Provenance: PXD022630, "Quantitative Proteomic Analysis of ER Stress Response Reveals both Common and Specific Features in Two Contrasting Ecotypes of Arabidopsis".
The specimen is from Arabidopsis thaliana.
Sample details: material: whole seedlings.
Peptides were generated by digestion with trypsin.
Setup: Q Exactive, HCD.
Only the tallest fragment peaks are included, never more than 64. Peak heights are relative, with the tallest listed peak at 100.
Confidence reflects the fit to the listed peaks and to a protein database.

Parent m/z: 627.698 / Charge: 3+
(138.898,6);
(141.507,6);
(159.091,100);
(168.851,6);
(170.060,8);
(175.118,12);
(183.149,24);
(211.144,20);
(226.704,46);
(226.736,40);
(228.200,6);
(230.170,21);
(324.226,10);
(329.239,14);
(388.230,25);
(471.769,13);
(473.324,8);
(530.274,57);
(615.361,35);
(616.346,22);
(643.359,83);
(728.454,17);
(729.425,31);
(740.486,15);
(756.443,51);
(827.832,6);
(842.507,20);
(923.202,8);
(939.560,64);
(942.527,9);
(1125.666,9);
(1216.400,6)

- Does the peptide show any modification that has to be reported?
  Yes. The peptide carries the following: a TMT 6/10/11-plex tag on the N-terminus.

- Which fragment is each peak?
  159.091 imm W, 175.118 y1+, 183.149 internal PL-CO, 211.144 internal PL, 230.170 whole tag, 324.226 internal PLL, 388.230 y3+, 530.274 b3+, 615.361 a4+, 616.346 y5+, 643.359 b4+, 728.454 a5+, 729.425 y6+, 756.443 b5+, 842.507 y7+, 939.560 y8+, 942.527 b6+

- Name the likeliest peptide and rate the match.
  1. [TMT6plex]-EGNLIWPLLLDNVR (confidence 0.99)